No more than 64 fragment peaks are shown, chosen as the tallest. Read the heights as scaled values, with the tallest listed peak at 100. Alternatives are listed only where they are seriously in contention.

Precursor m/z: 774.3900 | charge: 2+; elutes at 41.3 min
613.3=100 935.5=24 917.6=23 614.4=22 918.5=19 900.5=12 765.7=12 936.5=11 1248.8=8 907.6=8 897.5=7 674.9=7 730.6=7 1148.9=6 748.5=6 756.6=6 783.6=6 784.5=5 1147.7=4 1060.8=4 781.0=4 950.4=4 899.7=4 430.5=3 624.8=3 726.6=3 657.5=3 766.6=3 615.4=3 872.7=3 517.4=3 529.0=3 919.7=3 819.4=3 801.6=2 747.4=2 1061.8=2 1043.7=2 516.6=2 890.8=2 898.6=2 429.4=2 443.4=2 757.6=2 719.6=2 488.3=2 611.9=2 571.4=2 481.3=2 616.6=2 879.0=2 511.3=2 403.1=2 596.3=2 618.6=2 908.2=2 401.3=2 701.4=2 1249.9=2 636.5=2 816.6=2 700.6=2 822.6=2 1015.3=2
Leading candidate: AEVTSYNGIPSGPQK, 99%
Modified residues: none; Theoretical neutral mass: 1546.7627 Da; Precursor mass error: +1.8 ppm; Backbone bonds with an ion: 9 of 14; Protein match: Histone-lysine N-methyltransferase E(z) (E(z), P42124); Location: 74-88; Species: Drosophila melanogaster; Order not shown by the fragments: A1-V3, G12-K15
Explained peaks: y4 = 429.4, y5 = 516.6, y6 = 613.3, y7 = 726.6, y8 = 783.6, y9 = 897.5, y10 = 1060.8, y11 = 1147.7, y12 = 1248.8, b5 = 488.3, b9 = 935.5, y10-NH3 = 1043.7, b7-H2O = 747.4, b7-NH3 = 748.5, b9-H2O = 917.6, precursor-H2O^2+ = 765.7, y6 isotope = 614.4, y9 isotope = 898.6, b9 isotope = 936.5, y10 isotope = 1061.8, y12 isotope = 1249.9

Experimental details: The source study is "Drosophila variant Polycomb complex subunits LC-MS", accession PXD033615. Organism of origin: Drosophila melanogaster. Affinity purification mass spectrometry of crosslinked Polycomb complex subunits from Drosophila embryo nuclei was used to identify alternative PRC2 forms and variant PRC1 complexes. Tagged bait proteins were purified with BioTAP-XL tandem affinity purification or a split-tag approach that requires two subunits to be tagged at once. Sample details: material: embryo nuclear extract; time: 12 to 24 h embryos; treatment: bait Ez and Jarid2 (split-tag); genotype: split-tag transgenic line; method: split-tag affinity purification. The proteins had been digested by trypsin. Fragmented by CID. Expect fragment mass errors of up to 0.5 m/z.